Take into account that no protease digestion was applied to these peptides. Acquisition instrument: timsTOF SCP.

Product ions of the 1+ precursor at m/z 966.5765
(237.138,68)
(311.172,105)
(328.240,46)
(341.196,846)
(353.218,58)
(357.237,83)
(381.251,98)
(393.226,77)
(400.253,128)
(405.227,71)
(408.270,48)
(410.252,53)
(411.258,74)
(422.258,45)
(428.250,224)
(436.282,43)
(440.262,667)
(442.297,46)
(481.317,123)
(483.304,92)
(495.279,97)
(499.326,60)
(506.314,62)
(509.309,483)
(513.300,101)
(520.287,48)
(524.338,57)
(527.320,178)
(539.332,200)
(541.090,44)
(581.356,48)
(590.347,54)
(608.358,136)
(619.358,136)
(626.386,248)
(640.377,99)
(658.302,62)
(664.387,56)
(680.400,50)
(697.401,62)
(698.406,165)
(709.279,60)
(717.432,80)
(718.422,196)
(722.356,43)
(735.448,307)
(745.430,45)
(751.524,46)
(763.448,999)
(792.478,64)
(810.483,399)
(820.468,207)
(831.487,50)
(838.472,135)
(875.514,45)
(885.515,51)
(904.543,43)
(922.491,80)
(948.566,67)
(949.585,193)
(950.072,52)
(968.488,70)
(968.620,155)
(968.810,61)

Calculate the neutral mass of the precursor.
Evaluating 1 × (m/z − 1.00728) gives 965.569 Da.

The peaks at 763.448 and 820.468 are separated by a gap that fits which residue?
The two peaks differ by 57.020; this matches glycine (G), residue mass 57.021.

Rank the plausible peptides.
- GVLGTVVHGK: 99%

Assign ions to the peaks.
237.138 [internal VH] | 341.196 [y3] | 393.226 [internal VVHG] | 400.253 [a5] | 422.258 [y4-H2O] | 428.250 [b5] | 440.262 [y4] | 499.326 [a6] | 509.309 [b6-H2O] | 527.320 [b6] | 539.332 [y5] | 626.386 [b7] | 640.377 [y6] | 697.401 [y7] | 735.448 [a8] | 745.430 [b8-H2O] | 763.448 [b8] | 792.478 [y8-H2O] | 810.483 [y8] | 820.468 [b9] | 948.566 [precursor-H2O]

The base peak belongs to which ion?
m/z 763.448: b8, the first 8 residues (GVLGTVVH), charge 1+.

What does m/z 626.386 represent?
The ion b7 accounts for m/z 626.386: the first 7 residues (GVLGTVV), charge 1+.